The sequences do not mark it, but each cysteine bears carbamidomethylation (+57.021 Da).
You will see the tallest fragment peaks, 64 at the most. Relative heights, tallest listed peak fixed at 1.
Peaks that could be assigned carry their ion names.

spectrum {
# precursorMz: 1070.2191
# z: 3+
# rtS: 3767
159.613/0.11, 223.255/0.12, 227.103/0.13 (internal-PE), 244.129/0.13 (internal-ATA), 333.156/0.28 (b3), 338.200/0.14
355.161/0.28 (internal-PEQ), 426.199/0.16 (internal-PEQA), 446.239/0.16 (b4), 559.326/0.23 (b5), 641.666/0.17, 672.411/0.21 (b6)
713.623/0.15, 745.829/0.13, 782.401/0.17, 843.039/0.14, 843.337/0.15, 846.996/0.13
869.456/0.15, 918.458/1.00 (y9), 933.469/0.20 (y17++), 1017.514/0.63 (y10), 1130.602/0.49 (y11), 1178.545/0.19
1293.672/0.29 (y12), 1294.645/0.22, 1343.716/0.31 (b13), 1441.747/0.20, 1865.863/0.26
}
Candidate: GFQLILSGELDGLPEQAFYLVGNIDEATAK (0.90)
Modifications: none; Monoisotopic mass: 3207.6340 Da; Precursor mass error: +0.5 ppm; Explained intensity: 65%; Observed mass: 3207.635 Da; Order not fixed by the main ion series: G1-Q3, S7-L13, P14-F18, G22-K30

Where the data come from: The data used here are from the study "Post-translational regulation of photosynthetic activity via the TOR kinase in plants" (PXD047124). The origin of the sample is Nicotiana benthamiana. Sample details: material: leaf. Proteolysis: trypsin. MS instrument: Q Exactive | fragmentation: HCD.